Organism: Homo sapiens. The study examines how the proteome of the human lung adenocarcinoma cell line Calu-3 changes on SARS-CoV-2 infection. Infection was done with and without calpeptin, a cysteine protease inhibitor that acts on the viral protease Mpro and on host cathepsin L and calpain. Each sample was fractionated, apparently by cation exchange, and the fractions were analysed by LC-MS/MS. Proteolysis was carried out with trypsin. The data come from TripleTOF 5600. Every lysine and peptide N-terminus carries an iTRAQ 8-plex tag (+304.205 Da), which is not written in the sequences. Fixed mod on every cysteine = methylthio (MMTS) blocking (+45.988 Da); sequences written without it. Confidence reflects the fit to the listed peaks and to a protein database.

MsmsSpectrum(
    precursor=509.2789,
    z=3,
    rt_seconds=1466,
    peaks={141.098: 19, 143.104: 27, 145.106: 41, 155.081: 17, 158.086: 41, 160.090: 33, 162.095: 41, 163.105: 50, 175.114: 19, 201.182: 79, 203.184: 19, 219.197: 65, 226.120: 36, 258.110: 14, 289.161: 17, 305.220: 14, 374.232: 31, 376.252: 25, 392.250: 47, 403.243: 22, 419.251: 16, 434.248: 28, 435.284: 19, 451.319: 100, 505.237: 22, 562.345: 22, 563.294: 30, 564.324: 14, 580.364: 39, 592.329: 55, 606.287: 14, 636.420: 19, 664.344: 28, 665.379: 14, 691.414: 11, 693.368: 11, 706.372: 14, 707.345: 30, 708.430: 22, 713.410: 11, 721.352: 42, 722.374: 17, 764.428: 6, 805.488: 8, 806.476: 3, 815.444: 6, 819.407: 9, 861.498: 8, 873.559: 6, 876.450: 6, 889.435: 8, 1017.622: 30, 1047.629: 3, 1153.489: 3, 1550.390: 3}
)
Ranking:
#1 SAEEPQEK [0.99]
Molecular formula: C51[13C]14H108N16[15N]2O23; Share of listed intensity explained: 26%; Bonds covered: 6 of 7; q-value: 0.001; Protein's organism: Homo sapiens; Residues whose order the peaks leave open: A2-E3
Interpreted peaks:
392.250  b1
403.243  y4²⁺
435.284  a2
451.319  y1
562.345  y2-H2O
564.324  a3
580.364  y2
592.329  b3
708.430  y3
805.488  y4